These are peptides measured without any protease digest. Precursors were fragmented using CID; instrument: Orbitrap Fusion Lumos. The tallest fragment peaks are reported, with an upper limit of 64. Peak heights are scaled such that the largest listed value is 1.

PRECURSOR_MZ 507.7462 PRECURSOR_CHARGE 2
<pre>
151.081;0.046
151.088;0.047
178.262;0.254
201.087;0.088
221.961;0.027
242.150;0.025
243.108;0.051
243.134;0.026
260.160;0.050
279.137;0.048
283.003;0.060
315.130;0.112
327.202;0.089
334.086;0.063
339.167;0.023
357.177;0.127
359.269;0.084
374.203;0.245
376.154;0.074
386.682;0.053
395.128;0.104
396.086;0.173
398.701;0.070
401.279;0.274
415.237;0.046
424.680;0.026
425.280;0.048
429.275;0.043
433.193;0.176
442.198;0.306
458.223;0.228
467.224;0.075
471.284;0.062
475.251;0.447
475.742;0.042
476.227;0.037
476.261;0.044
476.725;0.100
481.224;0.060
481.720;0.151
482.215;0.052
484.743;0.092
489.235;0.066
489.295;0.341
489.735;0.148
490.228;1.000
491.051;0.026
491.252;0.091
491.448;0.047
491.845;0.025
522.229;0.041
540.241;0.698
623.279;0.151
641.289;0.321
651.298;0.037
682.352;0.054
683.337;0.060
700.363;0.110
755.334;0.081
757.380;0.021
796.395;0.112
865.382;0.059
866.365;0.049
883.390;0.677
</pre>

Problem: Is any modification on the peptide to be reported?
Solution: Nope.

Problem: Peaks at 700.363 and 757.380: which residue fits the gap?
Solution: The gap is 57.017, which matches glycine (G), residue mass 57.021.

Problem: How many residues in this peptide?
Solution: Length: 10 residues.

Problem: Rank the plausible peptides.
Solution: AEGGPQTNQL (99%)

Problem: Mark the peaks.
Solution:
201.087 b2
242.150 y2-H2O
243.108 NQ internal
243.134 y2-NH3
260.160 y2
315.130 b4
357.177 y3-NH3
374.203 y3
458.223 y4-NH3
475.251 y4
522.229 b6-H2O
540.241 b6
623.279 b7-H2O
641.289 b7
682.352 y6-H2O
683.337 y6-NH3
700.363 y6
755.334 b8
757.380 y7
796.395 y8-H2O
865.382 b9-H2O
866.365 b9-NH3
883.390 b9

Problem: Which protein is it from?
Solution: Zinc finger and BTB domain-containing protein 20 (ZBTB20, Q9HC78), residues 417 to 426.

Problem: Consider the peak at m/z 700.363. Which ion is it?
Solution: The peak at m/z 700.363 is y6: the last 6 residues (PQTNQL), charge 1+.